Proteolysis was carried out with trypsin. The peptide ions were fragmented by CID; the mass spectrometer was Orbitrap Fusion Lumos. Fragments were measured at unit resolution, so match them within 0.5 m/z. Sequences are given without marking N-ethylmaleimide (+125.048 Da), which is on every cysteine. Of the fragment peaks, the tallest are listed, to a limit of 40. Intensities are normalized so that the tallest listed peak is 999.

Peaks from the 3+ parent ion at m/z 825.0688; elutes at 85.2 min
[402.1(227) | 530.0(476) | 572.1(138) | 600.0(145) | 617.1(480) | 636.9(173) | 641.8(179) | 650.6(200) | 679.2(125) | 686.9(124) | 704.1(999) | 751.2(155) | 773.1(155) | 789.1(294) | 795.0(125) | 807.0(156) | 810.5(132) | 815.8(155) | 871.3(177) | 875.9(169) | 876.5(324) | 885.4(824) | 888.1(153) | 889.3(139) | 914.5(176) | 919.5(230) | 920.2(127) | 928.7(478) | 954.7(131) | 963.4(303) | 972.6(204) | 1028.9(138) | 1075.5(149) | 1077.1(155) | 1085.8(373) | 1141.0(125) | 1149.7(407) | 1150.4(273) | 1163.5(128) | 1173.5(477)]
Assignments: y4 (530.0) | y5 +S (617.1) | y6 +S (704.1) | y8 +AL (888.1) | y10 +GC (1173.5) | y11++ +V (636.9) | y21++ (1163.5) | b12++ (650.6) | b16++ (885.4) | b17++ +S (928.7) | b18++ +S (972.6) | b20++ +NI (1085.8) | b21++ +Q (1149.7) | y8-NH3 (871.3) | b12-H2O++ (641.8) | b16-H2O++ (876.5) | b18-H2O++ (963.4) | b21-H2O++ (1141.0) | b13++ or b6-H2O (679.2)
Best hit: FLHDPSATQGFVGCALSSNIQR (confident)
Mods: only the fixed ones
Molecular formula: C108H165N31O34S
Monoisotopic mass: 2472.1856 Da
Precursor error: -0.4 ppm
Matched intensity: 65%
Cleavages seen: 9 of 21
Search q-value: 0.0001
Measured neutral mass: 2472.185 Da
Residues whose order the peaks leave open: L2-F11, G13-C14, A15-L16, N19-I20